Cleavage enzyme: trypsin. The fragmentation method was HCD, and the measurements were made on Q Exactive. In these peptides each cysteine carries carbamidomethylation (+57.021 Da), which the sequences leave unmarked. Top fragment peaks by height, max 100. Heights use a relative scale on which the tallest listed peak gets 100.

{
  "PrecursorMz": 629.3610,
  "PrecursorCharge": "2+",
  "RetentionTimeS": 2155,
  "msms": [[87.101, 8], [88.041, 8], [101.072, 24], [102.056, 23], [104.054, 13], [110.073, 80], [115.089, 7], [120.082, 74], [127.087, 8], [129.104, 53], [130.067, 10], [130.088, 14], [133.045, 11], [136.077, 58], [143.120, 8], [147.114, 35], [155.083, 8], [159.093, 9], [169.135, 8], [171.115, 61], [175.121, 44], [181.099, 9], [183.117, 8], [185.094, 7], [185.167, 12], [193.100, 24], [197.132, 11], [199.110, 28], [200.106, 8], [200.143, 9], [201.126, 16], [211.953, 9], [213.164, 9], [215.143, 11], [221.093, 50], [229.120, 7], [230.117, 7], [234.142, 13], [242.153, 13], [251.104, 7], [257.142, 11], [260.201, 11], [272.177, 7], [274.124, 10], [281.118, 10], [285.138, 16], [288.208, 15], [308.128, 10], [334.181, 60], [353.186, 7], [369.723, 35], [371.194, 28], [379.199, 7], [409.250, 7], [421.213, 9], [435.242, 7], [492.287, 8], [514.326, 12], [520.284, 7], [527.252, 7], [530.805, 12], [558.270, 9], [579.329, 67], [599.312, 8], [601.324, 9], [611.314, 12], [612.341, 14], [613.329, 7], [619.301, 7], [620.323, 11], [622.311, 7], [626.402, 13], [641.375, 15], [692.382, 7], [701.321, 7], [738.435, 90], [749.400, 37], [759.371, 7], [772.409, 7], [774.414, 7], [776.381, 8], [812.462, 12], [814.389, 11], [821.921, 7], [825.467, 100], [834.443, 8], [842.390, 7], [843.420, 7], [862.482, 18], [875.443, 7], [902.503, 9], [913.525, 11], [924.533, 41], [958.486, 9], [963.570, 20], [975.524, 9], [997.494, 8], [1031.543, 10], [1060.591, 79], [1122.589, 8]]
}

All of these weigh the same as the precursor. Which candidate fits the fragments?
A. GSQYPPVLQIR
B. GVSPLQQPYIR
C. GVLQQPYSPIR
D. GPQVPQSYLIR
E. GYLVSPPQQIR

E, i.e. GYLVSPPQQIR. Compare the matched b and y ions: 2 for A, 2 for B, 2 for C, 3 for D and 10 for E.

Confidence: 99%
Peak identities: 101.072 [imm(Q)], 136.077 [imm(Y)], 175.121 [y1], 193.100 [a2], 221.093 [b2], 288.208 [y2], 334.181 [b3], 369.723 [y6²⁺], 492.287 [a5], 520.284 [b5], 599.312 [b6-H2O], 641.375 [y5], 738.435 [y6], 825.467 [y7], 924.533 [y8]